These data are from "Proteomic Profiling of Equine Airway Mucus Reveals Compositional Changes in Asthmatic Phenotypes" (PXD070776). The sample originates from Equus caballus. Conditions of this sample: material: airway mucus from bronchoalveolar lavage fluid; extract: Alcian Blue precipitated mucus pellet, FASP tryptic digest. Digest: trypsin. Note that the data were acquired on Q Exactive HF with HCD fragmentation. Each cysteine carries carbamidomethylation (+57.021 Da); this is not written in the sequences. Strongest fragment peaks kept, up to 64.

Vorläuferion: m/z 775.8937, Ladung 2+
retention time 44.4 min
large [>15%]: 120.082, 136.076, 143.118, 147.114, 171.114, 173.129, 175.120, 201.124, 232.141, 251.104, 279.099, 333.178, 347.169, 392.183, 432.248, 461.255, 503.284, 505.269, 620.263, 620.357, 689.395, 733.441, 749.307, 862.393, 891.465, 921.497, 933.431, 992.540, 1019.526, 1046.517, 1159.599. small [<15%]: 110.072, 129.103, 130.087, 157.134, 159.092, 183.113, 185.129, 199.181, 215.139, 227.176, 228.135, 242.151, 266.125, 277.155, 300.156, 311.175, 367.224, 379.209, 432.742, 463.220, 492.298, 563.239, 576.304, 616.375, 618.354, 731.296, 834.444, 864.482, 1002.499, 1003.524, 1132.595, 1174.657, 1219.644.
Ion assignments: 136.076 is immonium Y; 157.134 is internal-LA-CO; 175.120 is y1; 185.129 is internal-LA; 199.181 is internal-LL-CO; 227.176 is internal-LL; 232.141 is y2; 251.104 is a2; 277.155 is internal-YL; 279.099 is b2; 300.156 is internal-LEG; 347.169 is y3; 392.183 is b3; 505.269 is b4; 563.239 is y5; 618.354 is b5; 620.263 is y6; 689.395 is b6; 731.296 is y7-H2O; 749.307 is y7; 862.393 is y8; 933.431 is y9; 1046.517 is y10; 1159.599 is y11
Top candidate: DYLLLALEGTDDGR
Conf.: very strong
Modified residues: none
Calculated mass: 1549.7624 Da
Precursor error: +6.7 ppm
Share of listed intensity explained: 56%
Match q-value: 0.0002
Protein's organism: Equus caballus
Precursor neutral mass: 1549.773 Da
Order not shown by the fragments: D1-Y2, T10-D11